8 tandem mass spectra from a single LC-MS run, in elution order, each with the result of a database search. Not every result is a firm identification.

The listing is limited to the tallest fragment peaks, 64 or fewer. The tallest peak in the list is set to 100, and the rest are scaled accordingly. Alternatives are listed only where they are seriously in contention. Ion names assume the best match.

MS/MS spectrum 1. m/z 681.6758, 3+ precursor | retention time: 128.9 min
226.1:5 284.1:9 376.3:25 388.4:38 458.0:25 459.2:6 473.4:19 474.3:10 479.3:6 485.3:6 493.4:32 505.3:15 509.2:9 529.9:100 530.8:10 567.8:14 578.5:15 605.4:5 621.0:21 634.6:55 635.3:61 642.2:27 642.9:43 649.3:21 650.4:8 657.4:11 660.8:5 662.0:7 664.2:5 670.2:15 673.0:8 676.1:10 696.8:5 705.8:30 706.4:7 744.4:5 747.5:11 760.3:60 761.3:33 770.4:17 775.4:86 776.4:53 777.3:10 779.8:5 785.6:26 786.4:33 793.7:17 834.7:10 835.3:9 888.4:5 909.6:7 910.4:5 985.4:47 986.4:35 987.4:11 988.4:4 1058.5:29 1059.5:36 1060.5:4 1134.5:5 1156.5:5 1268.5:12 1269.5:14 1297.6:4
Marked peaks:
| m/z | ion |
|---|---|
| 605.4 | y5 |
| 775.4 | y7 |
| 388.4 | y7^2+ |
| 888.4 | y8 |
| 473.4 | y9^2+ |
| 1058.5 | y10 |
| 529.9 | y10^2+ |
| 642.2 | y13^2+ |
| 760.3 | b5 |
| 985.4 | b8 |
| 493.4 | b8^2+ |
| 578.5 | b10^2+ |
| 1268.5 | b11 |
| 634.6 | b11^2+ |
| 793.7 | b14^2+ |
| 761.3 | b5 isotope |
| 776.4 | y7 isotope |
| 986.4 | b8 isotope |
Proposed sequence: [+229.1629]-GDDGWPGAP[+15.9949]GLP[+15.9949]GFP[+15.9949]GLR (40%)

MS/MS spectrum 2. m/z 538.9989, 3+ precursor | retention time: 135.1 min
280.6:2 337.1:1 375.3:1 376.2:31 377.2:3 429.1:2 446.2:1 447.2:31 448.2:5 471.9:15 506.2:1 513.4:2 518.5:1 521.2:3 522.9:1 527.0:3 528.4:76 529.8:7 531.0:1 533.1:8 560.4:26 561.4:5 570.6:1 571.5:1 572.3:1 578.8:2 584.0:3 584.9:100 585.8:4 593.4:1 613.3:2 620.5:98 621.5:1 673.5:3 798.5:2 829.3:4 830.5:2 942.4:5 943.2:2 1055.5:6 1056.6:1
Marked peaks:
| m/z | ion |
|---|---|
| 376.2 | y1 |
| 447.2 | y2 |
| 560.4 | y3 |
| 673.5 | y4 |
| 829.3 | b5 |
| 942.4 | b6 |
| 471.9 | b6^2+ |
| 1055.5 | b7 |
| 528.4 | b7^2+ |
| 584.9 | b8^2+ |
| 620.5 | b9^2+ |
| 533.1 | parent-18^3+ |
| 377.2 | y1 isotope |
| 448.2 | y2 isotope |
| 561.4 | y3 isotope |
| 1056.6 | b7 isotope |
Proposed sequence: [+229.1629]-QDLQDLLIAK[+229.1629] (90%)

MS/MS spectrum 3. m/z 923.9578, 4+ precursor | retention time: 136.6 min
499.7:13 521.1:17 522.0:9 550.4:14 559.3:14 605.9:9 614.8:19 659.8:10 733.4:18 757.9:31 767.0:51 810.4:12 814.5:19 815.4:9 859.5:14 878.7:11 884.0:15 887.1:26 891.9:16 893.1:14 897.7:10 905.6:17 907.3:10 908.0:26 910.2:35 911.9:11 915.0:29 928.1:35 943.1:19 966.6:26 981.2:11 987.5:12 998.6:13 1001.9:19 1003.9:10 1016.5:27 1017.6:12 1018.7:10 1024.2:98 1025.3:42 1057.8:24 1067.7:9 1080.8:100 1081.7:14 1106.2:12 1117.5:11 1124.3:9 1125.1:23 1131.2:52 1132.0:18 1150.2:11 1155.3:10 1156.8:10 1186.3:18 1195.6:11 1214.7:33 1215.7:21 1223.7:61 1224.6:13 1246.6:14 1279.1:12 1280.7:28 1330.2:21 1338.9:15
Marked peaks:
| m/z | ion |
|---|---|
| 910.2 | y16^2+ |
| 966.6 | y17^2+ |
| 1024.2 | y18^2+ |
| 1080.8 | y19^2+ |
| 1131.2 | y20^2+ |
| 1223.7 | y22^2+ |
| 1338.9 | y24^2+ |
| 559.3 | b3 |
| 733.4 | b5 |
| 1016.5 | b8 |
| 1117.5 | b9 |
| 1246.6 | b10 |
| 767.0 | b13^2+ |
| 1124.3 | b19^2+ |
| 1214.7 | y22-18^2+ |
| 1017.6 | b8 isotope |
Proposed sequence: [+229.1629]-IESSSPSVTEGQTLDLNC[+57.0215]VVAGSAHAQVTWYR with an M+1 precursor (45%); alternatively [+229.1629]-IESSSPSVTEGQTLDLNC[+57.0215]VVAGSAHAQ[+0.9840]VTWYR (15%); alternatively [+229.1629]-IESSSPSVTEGQTLDLN[+0.9840]C[+57.0215]VVAGSAHAQVTWYR (10%); alternatively [+229.1629]-IESSSPSVTEGQ[+0.9840]TLDLNC[+57.0215]VVAGSAHAQVTWYR (5%)

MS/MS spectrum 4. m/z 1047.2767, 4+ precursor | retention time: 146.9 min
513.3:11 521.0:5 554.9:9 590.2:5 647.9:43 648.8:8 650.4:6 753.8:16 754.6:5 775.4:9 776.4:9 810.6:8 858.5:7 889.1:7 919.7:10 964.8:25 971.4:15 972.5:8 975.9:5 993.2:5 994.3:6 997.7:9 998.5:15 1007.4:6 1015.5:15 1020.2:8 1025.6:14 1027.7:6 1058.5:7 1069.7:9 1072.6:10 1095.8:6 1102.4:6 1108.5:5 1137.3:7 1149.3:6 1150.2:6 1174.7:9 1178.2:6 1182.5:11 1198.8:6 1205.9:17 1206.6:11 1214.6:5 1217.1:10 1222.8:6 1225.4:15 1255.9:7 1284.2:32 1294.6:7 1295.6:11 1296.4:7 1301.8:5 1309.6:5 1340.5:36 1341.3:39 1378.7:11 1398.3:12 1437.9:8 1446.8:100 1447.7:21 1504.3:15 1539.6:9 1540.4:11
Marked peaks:
| m/z | ion |
|---|---|
| 521.0 | y8^2+ |
| 1069.7 | y18^2+ |
| 1255.9 | y21^2+ |
| 1284.2 | y22^2+ |
| 1340.5 | y23^2+ |
| 1398.3 | y24^2+ |
| 1446.8 | y25^2+ |
| 1504.3 | y26^2+ |
| 1072.6 | y28^3+ |
| 1225.4 | y33^3+ |
| 513.3 | b3 |
| 858.5 | b7 |
| 971.4 | b8 |
| 1108.5 | b9 |
| 554.9 | b9^2+ |
| 590.2 | b10^2+ |
| 1294.6 | b11 |
| 647.9 | b11^2+ |
| 753.8 | b13^2+ |
| 810.6 | b14^2+ |
| 1437.9 | y25-18^2+ |
| 972.5 | b8 isotope |
Proposed sequence: [+229.1629]-APDAGGC[+57.0215]LHADPDLGVLC[+57.0215]PTGC[+57.0215]QLQEALLQQ[+0.9840]ERPIR (15%); alternatively [+229.1629]-APDAGGC[+57.0215]LHADPDLGVLC[+57.0215]PTGC[+57.0215]QLQEALLQ[+0.9840]QERPIR (10%); alternatively [+229.1629]-APDAGGC[+57.0215]LHADPDLGVLC[+57.0215]PTGC[+57.0215]QLQ[+0.9840]EALLQQERPIR (10%); alternatively [+229.1629]-APDAGGC[+57.0215]LHADPDLGVLC[+57.0215]PTGC[+57.0215]Q[+0.9840]LQEALLQQERPIR (5%)
Same sequence; the site is what is uncertain.

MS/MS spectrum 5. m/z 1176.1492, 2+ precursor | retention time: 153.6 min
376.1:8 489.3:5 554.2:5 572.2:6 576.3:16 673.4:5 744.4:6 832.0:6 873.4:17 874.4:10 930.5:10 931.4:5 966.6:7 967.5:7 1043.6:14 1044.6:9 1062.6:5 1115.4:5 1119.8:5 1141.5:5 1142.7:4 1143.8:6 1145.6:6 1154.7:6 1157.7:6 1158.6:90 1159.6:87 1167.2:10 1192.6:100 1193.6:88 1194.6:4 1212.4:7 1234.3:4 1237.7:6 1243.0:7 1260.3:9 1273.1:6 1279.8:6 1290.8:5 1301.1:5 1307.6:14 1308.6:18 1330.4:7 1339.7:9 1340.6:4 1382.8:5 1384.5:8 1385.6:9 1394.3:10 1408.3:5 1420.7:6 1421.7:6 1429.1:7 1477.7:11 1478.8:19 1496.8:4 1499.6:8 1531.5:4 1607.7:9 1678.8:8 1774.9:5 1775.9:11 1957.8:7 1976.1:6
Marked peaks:
| m/z | ion |
|---|---|
| 376.1 | y1 |
| 489.3 | y2 |
| 576.3 | y3 |
| 967.5 | y6 |
| 1193.6 | y8 |
| 1308.6 | y9 |
| 1421.7 | y10 |
| 1478.8 | y11 |
| 1607.7 | y12 |
| 1678.8 | y13 |
| 572.2 | b3 |
| 673.4 | b4 |
| 744.4 | b5 |
| 873.4 | b6 |
| 930.5 | b7 |
| 1043.6 | b8 |
| 1158.6 | b9 |
| 1384.5 | b11 |
| 1499.6 | b12 |
| 1775.9 | b14 |
| 1976.1 | b16 |
| 554.2 | b3-18 |
| 1141.5 | b9-17 |
| 1237.7 | b10-18 |
| 1167.2 | parent-18^2+ |
| 874.4 | b6 isotope |
| 931.4 | b7 isotope |
| 1044.6 | b8 isotope |
| 1194.6 | y8 isotope |
| 1385.6 | b11 isotope |
Proposed sequence: [+229.1629]-ITQTAEGLDPEN[+0.9840]YLSIK[+229.1629] (55%); alternatively [+229.1629]-ITQTAEGLDPENYLSIK[+229.1629] with an M+1 precursor (15%)
The 1 Da shift has two readings: isotope or deamidation.

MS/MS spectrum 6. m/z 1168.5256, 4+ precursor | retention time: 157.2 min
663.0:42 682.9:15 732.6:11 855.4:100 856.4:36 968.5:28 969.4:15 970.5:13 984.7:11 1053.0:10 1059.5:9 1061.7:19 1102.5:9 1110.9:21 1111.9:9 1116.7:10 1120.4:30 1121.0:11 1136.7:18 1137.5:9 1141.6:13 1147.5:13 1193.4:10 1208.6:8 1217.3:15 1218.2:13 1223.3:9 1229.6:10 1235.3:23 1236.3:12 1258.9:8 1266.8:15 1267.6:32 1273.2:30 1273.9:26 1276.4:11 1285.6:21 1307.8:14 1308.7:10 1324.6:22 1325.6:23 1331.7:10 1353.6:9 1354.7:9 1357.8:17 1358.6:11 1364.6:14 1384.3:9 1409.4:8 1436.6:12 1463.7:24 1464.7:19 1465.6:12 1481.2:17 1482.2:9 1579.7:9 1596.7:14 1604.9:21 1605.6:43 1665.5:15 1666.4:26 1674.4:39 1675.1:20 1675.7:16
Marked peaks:
| m/z | ion |
|---|---|
| 855.4 | y7 |
| 968.5 | y8 |
| 1324.6 | y11 |
| 663.0 | y11^2+ |
| 1102.5 | y20^2+ |
| 1217.3 | y22^2+ |
| 1266.8 | y23^2+ |
| 1604.9 | y29^2+ |
| 1364.6 | b10 |
| 1463.7 | b11 |
| 1285.6 | b21^2+ |
| 1674.4 | b29^2+ |
| 1436.6 | y12-17 |
| 1357.8 | b22-18^2+ |
| 856.4 | y7 isotope |
| 969.4 | y8 isotope |
| 1464.7 | b11 isotope |
Proposed sequence: [+229.1629]-QMLC[+57.0215]TC[+57.0215]LGNGVSC[+57.0215]QETAVTQTYGGNSNGEPC[+57.0215]VLPFTYN[+0.9840]GR (80%)

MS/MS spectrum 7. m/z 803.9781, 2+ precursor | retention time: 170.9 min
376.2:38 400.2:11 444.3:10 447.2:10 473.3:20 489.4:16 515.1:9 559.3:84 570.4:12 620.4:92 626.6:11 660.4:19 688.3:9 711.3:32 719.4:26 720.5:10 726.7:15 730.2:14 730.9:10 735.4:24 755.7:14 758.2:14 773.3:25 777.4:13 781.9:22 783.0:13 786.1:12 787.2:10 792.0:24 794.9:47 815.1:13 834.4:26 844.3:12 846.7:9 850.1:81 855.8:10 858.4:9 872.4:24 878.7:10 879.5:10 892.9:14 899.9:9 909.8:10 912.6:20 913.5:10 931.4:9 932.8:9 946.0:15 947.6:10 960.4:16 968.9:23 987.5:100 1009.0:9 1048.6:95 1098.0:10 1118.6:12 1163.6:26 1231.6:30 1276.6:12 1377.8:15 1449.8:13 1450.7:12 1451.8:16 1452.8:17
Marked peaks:
| m/z | ion |
|---|---|
| 376.2 | y1 |
| 489.4 | y2 |
| 620.4 | y3 |
| 735.4 | y4 |
| 834.4 | y5 |
| 947.6 | y6 |
| 1048.6 | y7 |
| 1163.6 | y8 |
| 1276.6 | y9 |
| 444.3 | b2 |
| 559.3 | b3 |
| 660.4 | b4 |
| 773.3 | b5 |
| 872.4 | b6 |
| 987.5 | b7 |
| 1118.6 | b8 |
| 1231.6 | b9 |
| 794.9 | parent-18^2+ |
Proposed sequence: [+229.1629]-TIDTIVDMIK[+229.1629] (99%)

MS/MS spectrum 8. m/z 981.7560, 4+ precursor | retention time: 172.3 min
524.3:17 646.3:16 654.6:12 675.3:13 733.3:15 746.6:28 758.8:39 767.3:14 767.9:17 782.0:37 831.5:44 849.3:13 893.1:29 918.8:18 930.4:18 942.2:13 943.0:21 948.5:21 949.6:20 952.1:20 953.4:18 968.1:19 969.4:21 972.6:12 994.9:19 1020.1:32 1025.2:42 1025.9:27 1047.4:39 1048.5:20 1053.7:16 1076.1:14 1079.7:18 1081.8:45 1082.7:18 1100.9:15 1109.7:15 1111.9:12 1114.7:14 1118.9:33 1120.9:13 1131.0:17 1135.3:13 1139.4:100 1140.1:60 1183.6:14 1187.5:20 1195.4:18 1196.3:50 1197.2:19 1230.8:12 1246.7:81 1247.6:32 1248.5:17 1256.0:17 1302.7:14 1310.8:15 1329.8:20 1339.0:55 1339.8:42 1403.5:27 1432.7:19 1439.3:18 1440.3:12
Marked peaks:
| m/z | ion |
|---|---|
| 746.6 | y11^2+ |
| 782.0 | y12^2+ |
| 968.1 | y15^2+ |
| 1025.9 | y16^2+ |
| 1139.4 | y18^2+ |
| 1196.3 | y19^2+ |
| 1246.7 | y20^2+ |
| 1310.8 | y21^2+ |
| 1339.0 | y22^2+ |
| 1439.3 | y24^2+ |
| 646.3 | b4 |
| 733.3 | b5 |
| 948.5 | b7 |
| 1047.4 | b8 |
| 1432.7 | b12 |
| 831.5 | y20^3+ or y13^2+ |
| 1048.5 | b8 isotope |
Proposed sequence: [+229.1629]-IESSSSQVAEGQTLDLN[+0.9840]C[+57.0215]LVAGQAHAQVTWHK[+229.1629] (45%); alternatively [+229.1629]-IESSSSQVAEGQTLDLNC[+57.0215]LVAGQAHAQVTWHK[+229.1629] with an M+1 precursor (35%); alternatively [+229.1629]-IESSSSQVAEGQTLDLNC[+57.0215]LVAGQAHAQ[+0.9840]VTWHK[+229.1629] (5%); alternatively [+229.1629]-IESSSSQVAEGQ[+0.9840]TLDLNC[+57.0215]LVAGQAHAQVTWHK[+229.1629] (5%)

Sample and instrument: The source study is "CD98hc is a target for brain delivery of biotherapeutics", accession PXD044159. Species sampled: Homo sapiens. Cleaved with trypsin. Fragmentation was carried out by CID, with Orbitrap Fusion as the instrument. The fragment scans are low resolution (about ±0.5 m/z).